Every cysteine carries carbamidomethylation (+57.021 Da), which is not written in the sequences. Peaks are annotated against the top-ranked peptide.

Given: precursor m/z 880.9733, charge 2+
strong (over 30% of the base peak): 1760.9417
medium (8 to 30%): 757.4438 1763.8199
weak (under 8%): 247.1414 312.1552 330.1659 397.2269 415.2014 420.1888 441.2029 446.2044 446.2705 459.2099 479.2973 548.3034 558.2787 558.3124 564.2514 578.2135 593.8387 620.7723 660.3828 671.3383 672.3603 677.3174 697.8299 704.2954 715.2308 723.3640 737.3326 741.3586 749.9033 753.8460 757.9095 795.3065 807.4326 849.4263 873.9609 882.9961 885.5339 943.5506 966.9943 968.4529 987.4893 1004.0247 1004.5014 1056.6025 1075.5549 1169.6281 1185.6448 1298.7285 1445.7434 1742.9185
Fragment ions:
660.3828,y6
757.4438,y7 +P
885.5339,y8 +K
1056.6025,y10 +NG
1185.6448,y11 +E
1298.7285,y12 +L
757.9095,y14(2+) +SE
807.4326,y15(2+) +V
247.1414,b2 +FV
1004.5014,b9
987.4893,b9-17
1760.9417,prec
Sequences that fit:
  FVSELENGKPTLELGK, 99%
Mods: none; Chemical formula: C79H129N19O26; Precursor mass error: -2.0 ppm; Cleavages seen: 8 of 15; Order not fixed by the main ion series: S3-E4, N7-G8, T11-K16

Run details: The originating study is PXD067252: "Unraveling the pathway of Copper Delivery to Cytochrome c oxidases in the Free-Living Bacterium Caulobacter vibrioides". The sample material stems from Caulobacter vibrioides NA1000. Experimental condition: strain: NA1000; material: whole cells. The peptides come from proteins digested with trypsin. Mass spectrometer used: timsTOF Pro.